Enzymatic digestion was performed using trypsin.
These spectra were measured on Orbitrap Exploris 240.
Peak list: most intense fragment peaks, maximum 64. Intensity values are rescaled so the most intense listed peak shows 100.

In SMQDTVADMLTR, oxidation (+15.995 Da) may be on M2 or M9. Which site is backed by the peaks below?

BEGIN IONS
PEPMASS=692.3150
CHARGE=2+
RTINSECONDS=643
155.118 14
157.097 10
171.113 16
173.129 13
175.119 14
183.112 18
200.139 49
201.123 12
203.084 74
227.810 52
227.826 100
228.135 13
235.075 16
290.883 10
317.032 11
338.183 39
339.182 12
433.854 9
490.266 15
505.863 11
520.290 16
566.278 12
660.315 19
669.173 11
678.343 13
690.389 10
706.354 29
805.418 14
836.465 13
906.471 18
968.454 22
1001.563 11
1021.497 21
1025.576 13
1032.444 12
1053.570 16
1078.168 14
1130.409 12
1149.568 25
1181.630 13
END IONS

The modified site is M2, giving SM(+15.99)QDTVADMLTR. Modification at M2 explains y6 at 706.354, y8 at 906.471 and y9 at 1021.497; modification at M9 does not.

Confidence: 99%
Peak annotations:
- 175.119: y1
- 235.075: b2
- 520.290: y4
- 566.278: y10-H2O++
- 660.315: p-CH4SO++
- 706.354: y6
- 805.418: y7
- 906.471: y8
- 1021.497: y9